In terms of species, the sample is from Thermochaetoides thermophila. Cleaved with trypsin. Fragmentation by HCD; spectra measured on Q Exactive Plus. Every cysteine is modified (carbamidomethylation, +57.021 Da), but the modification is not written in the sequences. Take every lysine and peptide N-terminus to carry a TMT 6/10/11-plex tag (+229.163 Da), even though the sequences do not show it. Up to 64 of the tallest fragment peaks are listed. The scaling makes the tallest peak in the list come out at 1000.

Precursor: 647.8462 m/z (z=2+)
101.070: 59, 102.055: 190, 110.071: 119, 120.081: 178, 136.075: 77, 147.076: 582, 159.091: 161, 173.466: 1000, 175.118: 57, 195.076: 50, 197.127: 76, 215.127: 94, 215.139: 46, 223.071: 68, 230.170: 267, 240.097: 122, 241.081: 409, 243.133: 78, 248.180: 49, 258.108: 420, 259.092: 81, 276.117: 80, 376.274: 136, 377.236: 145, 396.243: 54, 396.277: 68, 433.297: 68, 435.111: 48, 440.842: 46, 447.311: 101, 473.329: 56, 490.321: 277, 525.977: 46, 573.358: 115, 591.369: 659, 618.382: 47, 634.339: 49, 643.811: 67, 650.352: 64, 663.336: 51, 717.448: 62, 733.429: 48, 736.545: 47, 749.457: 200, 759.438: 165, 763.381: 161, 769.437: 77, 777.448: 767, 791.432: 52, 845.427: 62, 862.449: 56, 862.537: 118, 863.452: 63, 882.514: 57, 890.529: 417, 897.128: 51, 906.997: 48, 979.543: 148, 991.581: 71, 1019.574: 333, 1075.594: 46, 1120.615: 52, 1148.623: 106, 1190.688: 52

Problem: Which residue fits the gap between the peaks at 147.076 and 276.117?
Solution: A residue mass of 129.043, that of glutamate (E), matches the observed gap of 129.041.

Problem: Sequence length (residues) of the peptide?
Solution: 8 amino acid residues.

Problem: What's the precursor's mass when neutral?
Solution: 1293.678 Da, obtained as 2 × (m/z − 1.00728).

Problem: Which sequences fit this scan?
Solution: FLTWLEEQ [confident]

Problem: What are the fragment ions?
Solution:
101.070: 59 imm. Q, 102.055: 190 imm. E, 110.071: 119 none, 120.081: 178 imm. F, 136.075: 77 none, 147.076: 582 y1, 159.091: 161 imm. W, 173.466: 1000 none, 175.118: 57 none, 195.076: 50 none, 197.127: 76 int. LT-H2O, 215.127: 94 none, 215.139: 46 int. LT, 223.071: 68 none, 230.170: 267 intact tag, 240.097: 122 none, 241.081: 409 none, 243.133: 78 int. LE, 248.180: 49 none, 258.108: 420 y2-H2O, 259.092: 81 y2-NH3, 276.117: 80 y2, 376.274: 136 none, 377.236: 145 b1, 396.243: 54 none, 396.277: 68 none, 433.297: 68 none, 435.111: 48 none, 440.842: 46 none, 447.311: 101 none, 473.329: 56 none, 490.321: 277 b2, 525.977: 46 none, 573.358: 115 b3-H2O, 591.369: 659 b3, 618.382: 47 none, 634.339: 49 none, 643.811: 67 none, 650.352: 64 none, 663.336: 51 none, 717.448: 62 none, 733.429: 48 none, 736.545: 47 none, 749.457: 200 a4, 759.438: 165 b4-H2O, 763.381: 161 none, 769.437: 77 none, 777.448: 767 b4, 791.432: 52 none, 845.427: 62 none, 862.449: 56 none, 862.537: 118 a5, 863.452: 63 none, 882.514: 57 none, 890.529: 417 b5, 897.128: 51 none, 906.997: 48 none, 979.543: 148 none, 991.581: 71 a6, 1019.574: 333 b6, 1075.594: 46 none, 1120.615: 52 a7, 1148.623: 106 b7, 1190.688: 52 none
Likely also present: DAAFEVQVGLHELTGHGCGK, charge 4, m/z 646.59; its peaks: y1 376.274, y2 433.297, b4 634.339, y4 650.352, b5 763.381, b6 862.449